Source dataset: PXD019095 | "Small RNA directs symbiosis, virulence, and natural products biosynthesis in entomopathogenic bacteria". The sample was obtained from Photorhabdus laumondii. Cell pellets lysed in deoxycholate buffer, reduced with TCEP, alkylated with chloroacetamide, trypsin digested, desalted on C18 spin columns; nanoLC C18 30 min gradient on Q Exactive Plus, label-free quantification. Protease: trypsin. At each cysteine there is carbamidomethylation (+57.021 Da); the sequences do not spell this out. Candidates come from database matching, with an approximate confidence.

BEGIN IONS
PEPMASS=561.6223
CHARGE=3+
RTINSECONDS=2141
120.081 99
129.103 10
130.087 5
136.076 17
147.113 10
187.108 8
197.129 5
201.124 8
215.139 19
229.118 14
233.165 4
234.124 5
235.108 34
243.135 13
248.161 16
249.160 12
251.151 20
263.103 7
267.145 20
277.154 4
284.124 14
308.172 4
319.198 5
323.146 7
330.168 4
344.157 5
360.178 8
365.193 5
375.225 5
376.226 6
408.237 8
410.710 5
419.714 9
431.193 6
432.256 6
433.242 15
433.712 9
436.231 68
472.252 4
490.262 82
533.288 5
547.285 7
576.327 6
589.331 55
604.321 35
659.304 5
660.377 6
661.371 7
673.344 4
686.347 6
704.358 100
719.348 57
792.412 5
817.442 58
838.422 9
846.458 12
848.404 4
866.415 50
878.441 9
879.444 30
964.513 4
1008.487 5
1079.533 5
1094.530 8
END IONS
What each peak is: 147.113: y1 +K, 248.161: y2 +T, 319.198: y3 +A, 433.242: y5 +GG, 490.262: y6 +G, 589.331: y7 +V, 704.358: y8 +D, 817.442: y9 +L, 964.513: y10 +F, 1079.533: y11 +N[+0.9840], 251.151: b2 +LH, 308.172: b3 +G, 365.193: b4 +G, 436.231: b5 +A, 533.288: b6 +P, 267.145: b6++, 604.321: b7 +A, 719.348: b8 +N[+0.9840], 360.178: b8++, 866.415: b9 +F, 433.712: b9++, 1094.530: b11 +LD, 129.103: y1-H2O, 130.087: y1-NH3, 472.252: y6-H2O, 686.347: y8-H2O, 848.404: b9-H2O, 408.237: a5, 576.327: a7, 838.422: a9, 201.124: LD-CO internal, 229.118: LD internal, 235.108: N[+0.9840]F-CO internal, 263.103: N[+0.9840]F internal, 284.124: PAN[+0.9840] internal, 323.146: HGGA internal, 431.193: PAN[+0.9840]F internal, 659.304: PAN[+0.9840]FLD internal, 120.081: Imm-F
Likeliest peptide: LHGGAPAN[+0.9840]FLDVGGGATK
Certainty: high
Modifications: deamidation on N8; Cleavages seen: 15 of 17; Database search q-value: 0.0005; Source protein: Succinate--CoA ligase [ADP-forming] subunit beta (sucC, Q7N6V5); Location: 278-295; Observed mass: 1681.845 Da; Residues whose order the peaks leave open: L1-H2